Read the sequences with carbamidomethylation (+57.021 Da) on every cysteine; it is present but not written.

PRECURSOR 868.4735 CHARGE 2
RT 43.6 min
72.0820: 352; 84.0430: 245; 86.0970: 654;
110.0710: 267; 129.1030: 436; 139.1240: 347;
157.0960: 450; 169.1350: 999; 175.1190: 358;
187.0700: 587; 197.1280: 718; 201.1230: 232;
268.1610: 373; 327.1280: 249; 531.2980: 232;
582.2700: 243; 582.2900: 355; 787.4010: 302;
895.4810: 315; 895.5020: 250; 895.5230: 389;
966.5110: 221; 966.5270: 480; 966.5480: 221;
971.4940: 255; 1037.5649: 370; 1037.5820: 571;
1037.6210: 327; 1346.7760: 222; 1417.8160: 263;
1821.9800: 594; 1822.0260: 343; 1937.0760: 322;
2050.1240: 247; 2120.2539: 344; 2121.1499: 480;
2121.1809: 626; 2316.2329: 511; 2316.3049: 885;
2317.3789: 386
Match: [Carbamyl]-LVDQTVAAGATALLHGR (tentative, 40%) / anything else (tentative, 60%)
Observed mass: 1734.932 Da
Ion assignments: 72.0820 immonium V | 84.0430 immonium Q-NH3 | 86.0970 immonium L/I | 110.0710 immonium H | 129.1030 a1 | 157.0960 b1 | 175.1190 y1 | 582.2900 b5-H2O | 895.5020 y9 | 966.5480 y10 | 1037.5820 y11

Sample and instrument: The sample material stems from Streptomyces globisporus. Sample conditions: material: mycelium; setting: rhizosphere isolate of wild medicinal plants; medium: ISP-4 broth; time: 3 days growth; extract: intracellular proteins, tryptic digest. Digested with trypsin. MS used: TripleTOF 5600.